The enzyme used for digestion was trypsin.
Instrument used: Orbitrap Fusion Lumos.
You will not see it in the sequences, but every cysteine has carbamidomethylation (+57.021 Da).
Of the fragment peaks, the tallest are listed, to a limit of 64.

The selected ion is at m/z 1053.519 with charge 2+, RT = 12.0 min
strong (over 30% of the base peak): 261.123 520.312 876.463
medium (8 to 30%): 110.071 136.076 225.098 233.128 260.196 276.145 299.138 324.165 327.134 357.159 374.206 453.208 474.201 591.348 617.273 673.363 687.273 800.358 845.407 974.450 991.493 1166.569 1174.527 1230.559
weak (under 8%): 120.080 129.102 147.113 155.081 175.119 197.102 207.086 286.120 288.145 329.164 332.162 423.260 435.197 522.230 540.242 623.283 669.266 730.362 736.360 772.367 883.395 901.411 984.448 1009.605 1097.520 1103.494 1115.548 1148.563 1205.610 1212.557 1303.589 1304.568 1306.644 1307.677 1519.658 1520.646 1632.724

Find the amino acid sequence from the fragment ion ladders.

The precursor, m/z 1053.519 with charge state 2+, has neutral mass 2105.023 Da.

y series, read from the C-terminus, starting from water plus a proton (19.018):
y1 147.113: +128.095 = K
y2 260.196: +113.083 = L/I
y3 423.260: +163.064 = Y
y4 520.312: +97.052 = P
y5 591.348: +71.036 = A
y(n) 876.463: +285.115 = an unresolved gap
y(n) 991.493: +115.030 = D
y(n) 1205.610: +214.117 = a gap that could be L/I + T
Interval from the last y ion to the full peptide (MH+): 900.42 = an unresolved gap

For the b series, read from the N-terminus and start from a proton (1.007):
b2 225.098: +224.091 = a gap that could be H + S
b3 324.165: +99.067 = V
b4 453.208: +129.043 = E
b5 540.242: +87.034 = S
b6 687.273: +147.031 = M(+15.99)
b7 800.358: +113.085 = L/I
b8 901.411: +101.053 = T
b10 1115.548: +214.137 = a gap that could be L/I + T
b11 1230.559: +115.011 = D

These steps get as far as [gap 224.091]VESM[Oxidation]LT[gap 214.137]D[gap 285.115]APYLK, leaving the gaps open. Mass does not tell L from I, so L stands for either.

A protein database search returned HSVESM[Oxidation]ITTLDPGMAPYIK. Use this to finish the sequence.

HS accounts for the 224.091 gap (calc. 224.091).
TL accounts for the 214.137 gap (calc. 214.132).
PGM accounts for the 285.115 gap (calc. 285.115).
Whole peptide: calculated 2105.017 Da, measured 2105.023.

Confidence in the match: almost certain, 99%
Fragment matches:
876.463  y8
520.312  y4
261.123  PY internal
225.098  b2
110.071  immonium H
1230.559  b11
1166.569  b11-CH4SO
591.348  y5
453.208  b4
260.196  y2
233.128  PY-CO internal
800.358  b7
374.206  PYI internal
136.076  immonium Y
357.159  PGMA internal
324.165  b3
687.273  b6
617.273  PGMAPY internal
991.493  y9
1212.557  b11-H2O
147.113  y1
286.120  PGM internal
522.230  b5-H2O
772.367  a7
736.360  b7-CH4SO
984.448  b9-H2O
669.266  b6-H2O
332.162  APY internal
540.242  b5
197.102  a2
1205.610  y11
901.411  b8
423.260  y3
129.102  y1-H2O
155.081  PG internal
883.395  b8-H2O
435.197  b4-H2O
1115.548  b10
1097.520  b10-H2O
207.086  b2-H2O
Probably co-isolated: YYFLSEEAEEGDELQQR, charge 2, m/z 1053.47; its peaks: y1 175.119, b2 327.134, b3 474.201, y5 673.363, y7 845.407, y8 974.450, y9 1103.494, y10 1174.527, y14 1632.724